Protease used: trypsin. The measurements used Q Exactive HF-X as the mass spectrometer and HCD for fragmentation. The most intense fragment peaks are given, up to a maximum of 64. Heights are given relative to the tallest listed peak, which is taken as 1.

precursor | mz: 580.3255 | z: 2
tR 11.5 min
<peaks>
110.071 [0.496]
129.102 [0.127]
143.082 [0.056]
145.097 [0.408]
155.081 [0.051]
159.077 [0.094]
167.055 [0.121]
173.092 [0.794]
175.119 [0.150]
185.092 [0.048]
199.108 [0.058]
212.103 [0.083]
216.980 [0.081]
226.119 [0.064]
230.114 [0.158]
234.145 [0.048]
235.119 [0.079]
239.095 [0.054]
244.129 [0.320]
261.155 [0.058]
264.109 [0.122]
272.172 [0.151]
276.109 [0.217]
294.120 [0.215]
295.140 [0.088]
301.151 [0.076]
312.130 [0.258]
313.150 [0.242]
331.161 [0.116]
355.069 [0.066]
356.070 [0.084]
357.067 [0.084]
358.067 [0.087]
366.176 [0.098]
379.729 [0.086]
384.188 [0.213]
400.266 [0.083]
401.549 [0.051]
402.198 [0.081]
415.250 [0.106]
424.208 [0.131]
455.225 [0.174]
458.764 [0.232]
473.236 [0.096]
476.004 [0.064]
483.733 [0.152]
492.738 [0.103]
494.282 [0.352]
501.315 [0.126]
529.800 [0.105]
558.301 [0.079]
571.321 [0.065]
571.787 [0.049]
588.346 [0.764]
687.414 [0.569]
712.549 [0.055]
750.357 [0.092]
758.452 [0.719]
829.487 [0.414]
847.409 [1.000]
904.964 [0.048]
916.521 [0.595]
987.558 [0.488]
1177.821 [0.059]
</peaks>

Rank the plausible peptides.
TAASAAVSTKPR
Conf.: 99%

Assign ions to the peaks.
175.12	y_1+
272.17	y_2+
400.27	y_3+
501.32	y_4+
588.35	y_5+
687.41	y_6+
758.45	y_7+
379.73	y_7++
829.49	y_8+
415.25	y_8++
916.52	y_9+
458.76	y_9++
987.56	y_10+
494.28	y_10++
529.80	y_11++
173.09	b_2+
244.13	b_3+
331.16	b_4+
402.20	b_5+
473.24	b_6+
155.08	b_2-H2O+
226.12	b_3-H2O+
313.15	b_4-H2O+
384.19	b_5-H2O+
455.23	b_6-H2O+
145.10	a_2+
571.32	p-H2O++
143.08	internal-AA
159.08	internal-AS
212.10	internal-AAS-H2O
230.11	internal-AAS
301.15	internal-AASA

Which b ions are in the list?
b2, b3, b4, b5 and b6.

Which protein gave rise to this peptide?
Phosphotransferase (A0A0F7SGR4), residues 4 to 15.

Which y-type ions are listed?
y1, y2, y3, y4, y5, y6, y7, y8, y9, y10 and y11.

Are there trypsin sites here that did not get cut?
No, none.